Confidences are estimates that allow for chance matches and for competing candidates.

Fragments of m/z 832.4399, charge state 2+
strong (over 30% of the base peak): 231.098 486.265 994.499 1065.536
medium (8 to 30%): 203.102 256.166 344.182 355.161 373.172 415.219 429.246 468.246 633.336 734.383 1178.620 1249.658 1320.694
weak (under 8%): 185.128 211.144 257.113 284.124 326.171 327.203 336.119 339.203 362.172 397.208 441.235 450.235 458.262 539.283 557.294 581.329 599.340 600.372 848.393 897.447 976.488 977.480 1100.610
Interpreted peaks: y(4) (429.246) | y(6) (633.336) | y(7) (734.383) | y(8) (897.447) | y(9) (994.499) | y(10) (1065.536) | y(12) (1249.658) | y(13) (1320.694) | b(2) (231.098) | b(3) (344.182) | b(4) (415.219) | b(6) (599.340) | b(11) (1178.620) | y(9)-H2O (976.488) | y(9)-NH3 (977.480) | b(3)-H2O (326.171) | b(4)-H2O (397.208) | b(5)-H2O (468.246) | b(6)-H2O (581.329) | a(2) (203.102) | IA internal (185.128) | IAA internal (256.166) | AALA internal (327.203) | PYT internal (362.172)
Proposed sequence: TEIAALAPYTFGPNAK - near certain, 99%
Mods: none | Molecular formula: C77H118N18O23 | Precursor error: +2.1 ppm | Explained intensity: 78% | Bond coverage: 10 of 15 | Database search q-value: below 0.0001 | Protein match: PKD domain containing protein (Fjoh_0603, A5FMD3) | Position in protein: 807-822 | Species: Flavobacterium johnsoniae

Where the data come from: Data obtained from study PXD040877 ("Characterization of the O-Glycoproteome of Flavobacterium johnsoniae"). The biological source of the sample is Flavobacterium johnsoniae UW101. The sample: strain: UW101; extract: SDS-PAGE gel bands, trypsin digest. The protease used was trypsin. These spectra were measured on Orbitrap Fusion Lumos.